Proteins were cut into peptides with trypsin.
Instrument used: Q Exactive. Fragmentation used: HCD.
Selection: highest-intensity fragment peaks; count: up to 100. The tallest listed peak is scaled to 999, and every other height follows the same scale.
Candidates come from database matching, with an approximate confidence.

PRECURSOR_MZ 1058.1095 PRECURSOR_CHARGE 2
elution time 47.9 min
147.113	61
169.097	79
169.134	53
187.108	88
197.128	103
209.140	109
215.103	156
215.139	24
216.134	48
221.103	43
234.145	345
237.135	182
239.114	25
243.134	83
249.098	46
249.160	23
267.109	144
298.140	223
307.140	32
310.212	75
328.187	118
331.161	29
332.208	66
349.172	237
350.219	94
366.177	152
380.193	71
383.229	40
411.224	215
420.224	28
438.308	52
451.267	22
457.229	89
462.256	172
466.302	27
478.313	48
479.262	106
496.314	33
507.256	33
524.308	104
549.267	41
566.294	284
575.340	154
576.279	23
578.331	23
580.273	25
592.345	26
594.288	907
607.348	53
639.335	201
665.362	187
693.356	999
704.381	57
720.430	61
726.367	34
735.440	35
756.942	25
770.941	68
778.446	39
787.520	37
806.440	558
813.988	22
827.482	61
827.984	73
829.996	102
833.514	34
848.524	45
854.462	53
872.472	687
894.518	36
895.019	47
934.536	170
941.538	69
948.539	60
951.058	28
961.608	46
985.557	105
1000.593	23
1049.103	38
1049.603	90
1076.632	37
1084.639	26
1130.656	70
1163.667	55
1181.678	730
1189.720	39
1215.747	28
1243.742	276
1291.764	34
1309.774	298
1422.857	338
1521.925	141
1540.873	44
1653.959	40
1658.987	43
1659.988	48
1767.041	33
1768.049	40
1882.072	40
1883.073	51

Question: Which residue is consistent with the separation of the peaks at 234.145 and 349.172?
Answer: Observed difference: 115.027. Matching residue: aspartate (D). Residue mass: 115.027.

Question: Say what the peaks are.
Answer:
| m/z | ion |
|---|---|
| 147.113 | y(1) |
| 234.145 | y(2) |
| 349.172 | y(3) |
| 462.256 | y(4) |
| 575.340 | y(5) |
| 704.381 | y(6) |
| 872.472 | y(8) |
| 985.557 | y(9) |
| 1181.678 | y(11) |
| 1309.774 | y(12) |
| 1422.857 | y(13) |
| 1521.925 | y(14) |
| 1658.987 | y(15) |
| 829.996 | y(15)²⁺ |
| 894.518 | y(16)²⁺ |
| 951.058 | y(17)²⁺ |
| 1000.593 | y(18)²⁺ |
| 215.103 | b(2) |
| 328.187 | b(3) |
| 457.229 | b(4) |
| 594.288 | b(5) |
| 693.356 | b(6) |
| 806.440 | b(7) |
| 934.536 | b(8) |
| 1130.656 | b(10) |
| 1243.742 | b(11) |
| 1540.873 | b(14) |
| 770.941 | b(14)²⁺ |
| 1653.959 | b(15) |
| 827.482 | b(15)²⁺ |
| 1767.041 | b(16) |
| 1882.072 | b(17) |
| 941.538 | b(17)²⁺ |
| 216.134 | y(2)-H2O |
| 331.161 | y(3)-H2O |
| 854.462 | y(8)-H2O |
| 1163.667 | y(11)-H2O |
| 1291.764 | y(12)-H2O |
| 576.279 | b(5)-H2O |
| 187.108 | a(2) |
| 566.294 | a(5) |
| 665.362 | a(6) |
| 778.446 | a(7) |
| 1215.747 | a(11) |
| 1049.103 | precursor-H2O²⁺ |
| 1049.603 | precursor-NH3²⁺ |
| 169.097 | internal PA |
| 169.134 | internal PV-CO |
| 197.128 | internal PV |
| 209.140 | internal HV-CO |
| 215.139 | internal IE-CO |
| 237.135 | internal HV |
| 239.114 | internal EH-CO |
| 243.134 | internal IE |
| 249.098 | internal EH-H2O |
| 267.109 | internal EH |
| 298.140 | internal PAE |
| 310.212 | internal PVI |
| 350.219 | internal HVI |
| 366.177 | internal EHV |
| 380.193 | internal IEH |
| 411.224 | internal IPAE |
| 438.308 | internal VIKP |
| 478.313 | internal HVIK |
| 479.262 | internal VIEH |
| 524.308 | internal PAELL |
| 607.348 | internal PVIPAE |
| 639.335 | internal PAELLD |
| 827.984 | b(15)²⁺ M+1 |
| 895.019 | y(16)²⁺ M+1 |
| 1659.988 | y(15) M+1 |
| 1768.049 | b(16) M+1 |
| 1883.073 | b(17) M+1 |

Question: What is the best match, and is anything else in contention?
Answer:
#1 DVIEHVIKPVIPAELLDSK (confidence 0.99)

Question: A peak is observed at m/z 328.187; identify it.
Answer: Peak at m/z 328.187, assigned b(3): the first 3 residues (DVI), charge 1+.

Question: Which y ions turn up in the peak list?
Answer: y1, y2, y3, y4, y5, y6, y8, y9, y11, y12, y13, y14, y15, y16, y17 and y18.